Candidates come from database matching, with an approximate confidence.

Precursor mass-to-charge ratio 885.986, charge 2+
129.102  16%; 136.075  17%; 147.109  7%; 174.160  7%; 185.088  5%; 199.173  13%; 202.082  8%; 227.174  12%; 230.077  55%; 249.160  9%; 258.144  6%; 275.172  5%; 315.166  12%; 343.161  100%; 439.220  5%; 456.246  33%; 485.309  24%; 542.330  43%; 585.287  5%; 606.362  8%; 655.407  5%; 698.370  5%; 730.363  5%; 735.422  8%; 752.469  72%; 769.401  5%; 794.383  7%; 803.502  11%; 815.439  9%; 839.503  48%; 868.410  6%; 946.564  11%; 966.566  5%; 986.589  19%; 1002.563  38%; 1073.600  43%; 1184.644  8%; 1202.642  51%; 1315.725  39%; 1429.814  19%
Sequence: NDILLEAYSPLGPLQK
Est. probability: 99%
Modifications: none | Theoretical neutral mass: 1769.9564 Da | Cleavages seen: 12 of 15 | Observed mass: 1769.957 Da | Order not shown by the fragments: N1-D2, P13-L14, Q15-K16
Assigned peaks: 129.102 is y1-H2O, 136.075 is imm. Y, 202.082 is a2, 227.174 is int. IL, 230.077 is b2, 258.144 is y2-NH3, 275.172 is y2, 315.166 is a3, 343.161 is b3, 439.220 is b4-NH3, 456.246 is b4, 485.309 is y4, 542.330 is y5, 606.362 is int. PLGPLQ, 655.407 is y6, 698.370 is b6, 752.469 is y7, 839.503 is y8, 1002.563 is y9, 1073.600 is y10, 1202.642 is y11, 1315.725 is y12

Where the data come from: Proteins were proteolysed with trypsin.